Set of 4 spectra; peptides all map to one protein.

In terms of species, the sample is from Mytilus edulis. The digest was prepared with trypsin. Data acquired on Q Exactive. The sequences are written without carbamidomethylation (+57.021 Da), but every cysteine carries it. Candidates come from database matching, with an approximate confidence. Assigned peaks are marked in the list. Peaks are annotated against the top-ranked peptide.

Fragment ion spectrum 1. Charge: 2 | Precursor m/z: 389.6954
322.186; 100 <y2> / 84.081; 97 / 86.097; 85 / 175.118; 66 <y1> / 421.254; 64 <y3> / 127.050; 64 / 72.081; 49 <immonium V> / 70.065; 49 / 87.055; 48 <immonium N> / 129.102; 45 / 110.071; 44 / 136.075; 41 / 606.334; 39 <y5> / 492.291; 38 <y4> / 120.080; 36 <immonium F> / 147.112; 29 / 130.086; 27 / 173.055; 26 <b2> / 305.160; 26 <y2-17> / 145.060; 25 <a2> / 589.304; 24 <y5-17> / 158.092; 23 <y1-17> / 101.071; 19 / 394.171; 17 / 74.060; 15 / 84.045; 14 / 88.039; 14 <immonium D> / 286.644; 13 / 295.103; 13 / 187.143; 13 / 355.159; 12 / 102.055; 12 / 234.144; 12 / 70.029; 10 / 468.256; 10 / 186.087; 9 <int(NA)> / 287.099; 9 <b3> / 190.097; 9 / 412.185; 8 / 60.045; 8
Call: GDNAVFR
Conf.: firm

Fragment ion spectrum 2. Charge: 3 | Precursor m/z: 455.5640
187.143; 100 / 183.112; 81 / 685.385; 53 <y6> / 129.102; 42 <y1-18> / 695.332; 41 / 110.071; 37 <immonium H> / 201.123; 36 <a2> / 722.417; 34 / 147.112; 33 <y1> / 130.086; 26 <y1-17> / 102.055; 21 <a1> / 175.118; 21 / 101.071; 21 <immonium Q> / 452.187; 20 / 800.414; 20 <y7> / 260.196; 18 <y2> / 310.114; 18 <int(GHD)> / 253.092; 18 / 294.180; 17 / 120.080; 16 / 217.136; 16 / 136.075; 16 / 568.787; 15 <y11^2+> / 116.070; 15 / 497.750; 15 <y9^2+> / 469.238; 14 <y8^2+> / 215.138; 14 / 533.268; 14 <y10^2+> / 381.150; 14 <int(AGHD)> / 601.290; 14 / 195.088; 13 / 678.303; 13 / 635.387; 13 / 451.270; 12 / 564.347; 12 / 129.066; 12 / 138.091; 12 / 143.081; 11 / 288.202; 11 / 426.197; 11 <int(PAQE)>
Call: EVAAGHDPAQELK
Conf.: firm

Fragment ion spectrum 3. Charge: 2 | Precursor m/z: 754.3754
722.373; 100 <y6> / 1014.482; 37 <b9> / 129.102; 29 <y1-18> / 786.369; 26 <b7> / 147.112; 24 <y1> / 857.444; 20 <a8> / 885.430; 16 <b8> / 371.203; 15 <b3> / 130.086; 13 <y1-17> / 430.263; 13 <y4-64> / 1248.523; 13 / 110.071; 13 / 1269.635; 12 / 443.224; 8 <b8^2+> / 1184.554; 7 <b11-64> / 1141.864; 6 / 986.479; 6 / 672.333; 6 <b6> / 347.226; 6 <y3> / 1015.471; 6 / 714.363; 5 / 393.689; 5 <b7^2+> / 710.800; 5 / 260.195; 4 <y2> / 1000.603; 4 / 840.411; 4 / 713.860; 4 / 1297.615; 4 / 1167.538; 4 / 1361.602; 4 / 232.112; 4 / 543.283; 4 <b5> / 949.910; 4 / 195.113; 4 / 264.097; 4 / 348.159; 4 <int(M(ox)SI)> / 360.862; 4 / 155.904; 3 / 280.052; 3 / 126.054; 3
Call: RVDATENVEM(ox)SIK
Conf.: firm

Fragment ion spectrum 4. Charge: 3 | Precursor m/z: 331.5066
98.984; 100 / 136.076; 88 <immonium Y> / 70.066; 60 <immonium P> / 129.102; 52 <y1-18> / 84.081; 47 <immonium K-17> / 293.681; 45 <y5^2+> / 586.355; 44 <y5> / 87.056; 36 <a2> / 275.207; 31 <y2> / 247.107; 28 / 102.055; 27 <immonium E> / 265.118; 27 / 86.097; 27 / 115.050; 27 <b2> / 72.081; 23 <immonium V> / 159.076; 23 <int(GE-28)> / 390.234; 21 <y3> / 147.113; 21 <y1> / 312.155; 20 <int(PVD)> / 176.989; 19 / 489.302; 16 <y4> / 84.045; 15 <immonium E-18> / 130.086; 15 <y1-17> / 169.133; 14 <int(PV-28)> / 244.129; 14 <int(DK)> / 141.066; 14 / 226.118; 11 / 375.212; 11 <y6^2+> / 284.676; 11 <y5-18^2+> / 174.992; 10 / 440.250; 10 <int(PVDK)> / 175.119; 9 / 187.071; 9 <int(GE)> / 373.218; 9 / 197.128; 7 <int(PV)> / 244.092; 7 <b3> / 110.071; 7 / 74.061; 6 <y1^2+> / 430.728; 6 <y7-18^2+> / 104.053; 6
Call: GGEYPVDKK
Conf.: firm

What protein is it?
Ig-like domain-containing protein (MEDL_46738, A0A8S3TW36).

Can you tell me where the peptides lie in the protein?
RVDATENVEMSIK (130-142), GDNAVFR (342-348), GGEYPVDKK (596-604), EVAAGHDPAQELK (605-617).

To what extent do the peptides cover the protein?
covered=42; length=685 residues; coverage=6%